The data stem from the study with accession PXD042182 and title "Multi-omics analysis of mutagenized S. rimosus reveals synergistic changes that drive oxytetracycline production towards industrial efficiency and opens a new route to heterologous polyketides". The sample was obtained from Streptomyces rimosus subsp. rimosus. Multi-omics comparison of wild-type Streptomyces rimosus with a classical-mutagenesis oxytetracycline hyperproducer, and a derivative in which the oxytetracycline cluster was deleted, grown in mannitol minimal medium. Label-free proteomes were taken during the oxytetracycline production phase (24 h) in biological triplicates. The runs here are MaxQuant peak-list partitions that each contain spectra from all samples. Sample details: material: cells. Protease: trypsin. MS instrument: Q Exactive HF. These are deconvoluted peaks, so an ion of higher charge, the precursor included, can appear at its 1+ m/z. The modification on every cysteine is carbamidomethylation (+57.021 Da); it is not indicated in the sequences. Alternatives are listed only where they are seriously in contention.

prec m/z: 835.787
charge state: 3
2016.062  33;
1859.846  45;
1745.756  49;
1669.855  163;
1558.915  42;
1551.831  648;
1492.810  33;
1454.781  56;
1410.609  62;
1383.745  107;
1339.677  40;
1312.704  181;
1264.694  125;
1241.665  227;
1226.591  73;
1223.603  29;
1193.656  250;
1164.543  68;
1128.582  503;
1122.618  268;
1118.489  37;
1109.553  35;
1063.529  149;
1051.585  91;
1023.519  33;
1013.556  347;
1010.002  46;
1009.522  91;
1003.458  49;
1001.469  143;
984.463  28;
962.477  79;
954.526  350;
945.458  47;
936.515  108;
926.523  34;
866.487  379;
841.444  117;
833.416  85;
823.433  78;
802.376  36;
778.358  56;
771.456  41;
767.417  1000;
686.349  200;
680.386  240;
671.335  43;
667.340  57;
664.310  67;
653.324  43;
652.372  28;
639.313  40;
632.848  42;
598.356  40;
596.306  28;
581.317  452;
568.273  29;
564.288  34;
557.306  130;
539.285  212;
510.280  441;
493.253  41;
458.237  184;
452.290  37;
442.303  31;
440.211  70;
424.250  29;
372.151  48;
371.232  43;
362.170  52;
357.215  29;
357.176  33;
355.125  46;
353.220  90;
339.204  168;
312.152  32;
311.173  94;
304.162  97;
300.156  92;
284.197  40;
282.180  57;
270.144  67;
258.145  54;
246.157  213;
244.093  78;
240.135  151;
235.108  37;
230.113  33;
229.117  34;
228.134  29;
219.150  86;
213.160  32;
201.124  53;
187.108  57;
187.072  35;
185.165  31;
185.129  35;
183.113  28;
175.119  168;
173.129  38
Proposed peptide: LGLSVQGGELPAAALDFVSVAPTHR
Confidence in the match: 99%
Molecular formula: C112H181N31O34
Theoretical neutral mass: 2504.3387 Da
Share of listed intensity explained: 70%
Marked peaks: 173.129 (int LS-CO); 175.119 (y1); 183.113 (int LS-H2O); 185.129 (int AL); 187.072 (int GE); 187.108 (int SV); 201.124 (int LS); 228.134 (int VQ); 229.117 (int LD); 240.135 (int PAA); 244.093 (int GGE); 258.145 (int GLS); 270.144 (int APT); 282.180 (int LPA); 284.197 (b3); 300.156 (int GEL); 311.173 (int PAAA); 353.220 (b4-H2O); 357.176 (int GGEL); 357.215 (int GLSV); 362.170 (int DFV); 371.232 (b4); 372.151 (int QGGE); 452.290 (b5-H2O); 493.253 (y4-NH3); 510.280 (y4); 539.285 (int PAAALD); 564.288 (y5-NH3); 581.317 (y5); 598.356 (b6); 680.386 (y6); 767.417 (y7); 823.433 (b9-H2O); 841.444 (b9); 866.487 (y8); 936.515 (b10-H2O); 954.526 (b10); 1009.522 (y20-H2O++); 1013.556 (y9); 1051.585 (b11); 1122.618 (b12); 1128.582 (y10); 1193.656 (b13); 1241.665 (y11); 1264.694 (b14); 1312.704 (y12); 1383.745 (y13); 1454.781 (y14); 1492.810 (b16); 1551.831 (y15)